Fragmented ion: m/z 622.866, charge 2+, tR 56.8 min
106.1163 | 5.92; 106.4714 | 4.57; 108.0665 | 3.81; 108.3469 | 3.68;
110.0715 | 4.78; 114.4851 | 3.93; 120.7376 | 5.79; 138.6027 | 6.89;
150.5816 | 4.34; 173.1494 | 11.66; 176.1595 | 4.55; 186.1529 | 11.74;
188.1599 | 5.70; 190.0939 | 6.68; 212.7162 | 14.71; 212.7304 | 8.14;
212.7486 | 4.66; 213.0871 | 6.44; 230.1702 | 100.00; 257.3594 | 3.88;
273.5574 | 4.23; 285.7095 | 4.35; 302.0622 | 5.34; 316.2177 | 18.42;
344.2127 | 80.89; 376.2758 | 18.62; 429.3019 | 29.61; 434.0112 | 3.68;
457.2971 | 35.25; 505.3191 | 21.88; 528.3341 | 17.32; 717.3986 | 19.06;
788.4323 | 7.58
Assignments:
* 213.0871 = internal-PD
* 230.1702 = cleaved tag
* 316.2177 = a1
* 344.2127 = b1
* 376.2758 = y1
* 429.3019 = a2
* 457.2971 = b2
* 505.3191 = y2
* 528.3341 = b3
* 717.3986 = y4
* 788.4323 = y5
Proposed peptides:
  (+229.16)-NLAPDEK(+229.16) [99%]
Monoisotopic mass: 1243.7178 Da | From protein: Luc7-like protein 3 (LUC7L3, O95232) | Position in protein: 17-23

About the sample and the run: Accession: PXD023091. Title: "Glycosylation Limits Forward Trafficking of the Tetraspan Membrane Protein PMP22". The sample material stems from Homo sapiens. Experimental condition: strain: HEK293; material: cell lysate; treatment: anti-myc co-immunoprecipitation (PMP22 bait); extract: anti-myc immunoprecipitate; method: TMT 6-plex, MudPIT LC-MS/MS. Enzymatic digestion was performed using trypsin. Fragment ions were generated by HCD.